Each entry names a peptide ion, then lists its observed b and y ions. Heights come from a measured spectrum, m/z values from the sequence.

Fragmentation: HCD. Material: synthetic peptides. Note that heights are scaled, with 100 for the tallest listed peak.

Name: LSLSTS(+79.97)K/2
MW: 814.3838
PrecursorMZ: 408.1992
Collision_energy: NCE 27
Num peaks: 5
147.113 65 y1
201.123 100 b2
502.191 33 y4
615.275 49 y5
702.307 94 y6

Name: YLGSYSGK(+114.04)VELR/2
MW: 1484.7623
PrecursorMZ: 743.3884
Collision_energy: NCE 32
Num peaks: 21
175.119 9 y1
277.155 24 b2
288.203 17 y2
334.176 10 b3
408.240 1 y6^2
417.246 10 y3
421.208 4 b4
451.756 5 y7^2
516.314 14 y4
533.288 7 y8^2
576.804 4 y9^2
605.315 9 y10^2
661.857 4 y11^2
758.452 8 y5
815.473 37 y6
902.505 72 y7
970.463 1 b8
1065.569 34 y8
1152.601 19 y9
1209.622 100 y10
1322.706 5 y11

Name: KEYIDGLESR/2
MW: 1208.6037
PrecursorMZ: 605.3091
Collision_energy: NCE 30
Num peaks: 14
175.119 11 y1
258.145 22 b2
262.151 24 y2
391.194 5 y3
421.208 10 b3
534.292 10 b4
561.299 47 y5
649.319 14 b5
676.326 69 y6
789.410 38 y7
819.425 35 b7
948.467 8 b8
952.473 100 y8
1081.516 72 y9

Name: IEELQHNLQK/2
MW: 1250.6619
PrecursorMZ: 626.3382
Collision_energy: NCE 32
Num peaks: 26
147.113 40 y1
243.134 100 b2
275.171 15 y2
320.182 2 y5^2
372.177 57 b3
375.693 4 b6^2
384.212 2 y6^2
388.255 11 y3
432.714 4 b7^2
440.754 11 y7^2
485.261 12 b4
489.256 3 b8^2
502.298 33 y4
505.275 31 y8^2
553.285 2 b9^2
569.796 43 y9^2
613.319 3 b5
639.357 55 y5
750.378 28 b6
767.416 29 y6
864.421 27 b7
880.500 31 y7
977.505 17 b8
1009.543 45 y8
1105.564 13 b9
1138.585 19 y9

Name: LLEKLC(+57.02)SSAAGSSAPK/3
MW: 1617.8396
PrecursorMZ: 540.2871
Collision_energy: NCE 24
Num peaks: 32
147.113 4 y1
227.175 23 b2
244.166 6 y2
309.166 4 y7^2
315.203 1 y3
344.685 4 y8^2
356.218 2 b3
379.217 2 b6^2
388.201 2 y9^2
402.235 2 y4
422.733 3 b7^2
431.717 1 y10^2
466.250 6 b8^2
489.267 5 y5
501.768 7 b9^2
511.732 2 y11^2
537.287 5 b10^2
546.288 38 y6
565.797 2 b11^2
597.397 2 b5
609.313 1 b12^2
617.325 37 y7
632.322 6 y13^2
688.362 25 y8
696.843 100 y14^2
753.385 37 y15^2
757.428 3 b6
775.394 6 y9
862.427 2 y10
931.492 5 b8
1002.529 6 b9
1022.457 1 y11

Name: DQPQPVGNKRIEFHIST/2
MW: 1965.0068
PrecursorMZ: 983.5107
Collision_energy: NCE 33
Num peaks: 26
207.098 5 y2
244.093 93 b2
320.182 2 y3
341.146 18 b3
457.241 20 y4
469.204 9 b4
566.257 4 b5
604.309 9 y5
651.352 2 y11^2
681.860 2 b12^2
749.412 66 y13^2
813.442 4 y14^2
823.924 43 b14^2
861.968 100 y15^2
880.466 23 b15^2
923.982 9 b16^2
925.997 11 y16^2
1002.537 7 y8
1120.586 5 b10
1130.632 7 y9
1244.675 5 y10
1301.696 21 y11
1362.712 7 b12
1400.765 4 y12
1497.817 39 y13
1509.781 2 b13

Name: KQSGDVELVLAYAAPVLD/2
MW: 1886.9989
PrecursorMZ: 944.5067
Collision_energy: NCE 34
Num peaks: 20
247.129 35 y2
346.197 5 y3
443.250 100 y4
478.756 24 b9^2
514.287 20 y5
516.241 5 b5
535.298 28 b10^2
570.817 31 b11^2
615.310 9 b6
652.348 7 b12^2
687.867 3 b13^2
744.352 12 b7
748.388 2 y7
857.436 19 b8
956.505 34 b9
1069.589 17 b10
1140.626 34 b11
1303.689 6 b12
1374.726 6 b13
1445.763 10 b14